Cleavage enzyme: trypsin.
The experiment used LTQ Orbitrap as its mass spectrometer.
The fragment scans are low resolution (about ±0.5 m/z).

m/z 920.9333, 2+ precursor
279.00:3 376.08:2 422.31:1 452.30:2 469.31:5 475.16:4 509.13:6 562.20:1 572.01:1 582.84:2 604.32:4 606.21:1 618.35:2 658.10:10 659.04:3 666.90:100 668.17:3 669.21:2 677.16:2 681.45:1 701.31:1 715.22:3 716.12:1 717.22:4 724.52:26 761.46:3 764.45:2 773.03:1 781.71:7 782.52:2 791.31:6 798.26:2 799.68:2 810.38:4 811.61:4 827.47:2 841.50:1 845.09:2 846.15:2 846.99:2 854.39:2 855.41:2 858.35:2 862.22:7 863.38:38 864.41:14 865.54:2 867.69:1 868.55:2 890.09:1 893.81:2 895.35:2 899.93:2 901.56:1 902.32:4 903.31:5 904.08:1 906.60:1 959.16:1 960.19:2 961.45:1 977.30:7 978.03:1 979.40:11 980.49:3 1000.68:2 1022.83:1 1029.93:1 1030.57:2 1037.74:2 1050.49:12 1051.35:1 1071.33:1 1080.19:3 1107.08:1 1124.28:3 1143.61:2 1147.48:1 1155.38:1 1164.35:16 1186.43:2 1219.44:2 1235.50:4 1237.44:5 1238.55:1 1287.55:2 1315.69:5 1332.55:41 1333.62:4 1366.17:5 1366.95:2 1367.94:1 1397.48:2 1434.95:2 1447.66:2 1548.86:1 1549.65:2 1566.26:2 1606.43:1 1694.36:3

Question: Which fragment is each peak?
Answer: 475.16 is y4, 604.32 is y5, 717.22 is y6, 864.41 is y7, 979.40 is y8, 1050.49 is y9, 1164.35 is y10, 582.84 is y10++, 1235.50 is y11, 618.35 is y11++, 1332.55 is y12, 666.90 is y12++, 1447.66 is y13, 724.52 is y13++, 781.71 is y14++, 863.38 is y15++, 279.00 is b2, 509.13 is b4, 791.31 is b7, 862.22 is b8, 977.30 is b9, 1124.28 is b10, 1237.44 is b11, 1315.69 is y12-NH3, 715.22 is y13-H2O++, 845.09 is b8-NH3, 658.10 is y12-H2O++ or y12-NH3++, 865.54 is y7 isotope, 980.49 is y8 isotope, 1051.35 is y9 isotope, 1238.55 is b11 isotope, 1333.62 is y12 isotope

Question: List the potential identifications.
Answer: DYDDPANADFIESIKK
Probability: 0.99

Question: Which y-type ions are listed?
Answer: y4, y5, y6, y7, y8, y9, y10, y11, y12, y13, y14 and y15.

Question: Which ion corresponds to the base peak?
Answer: The peak at m/z 666.90 is y12++: the last 12 residues (PANADFIESIKK), charge 2+.

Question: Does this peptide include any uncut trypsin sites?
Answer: 1 skipped, after K15.

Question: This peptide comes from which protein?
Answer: OSJNBa0060P14.10 protein (OsJ_15090, Q7XMZ4), residues 176 to 191; the same sequence is also encoded elsewhere (other genes: 2).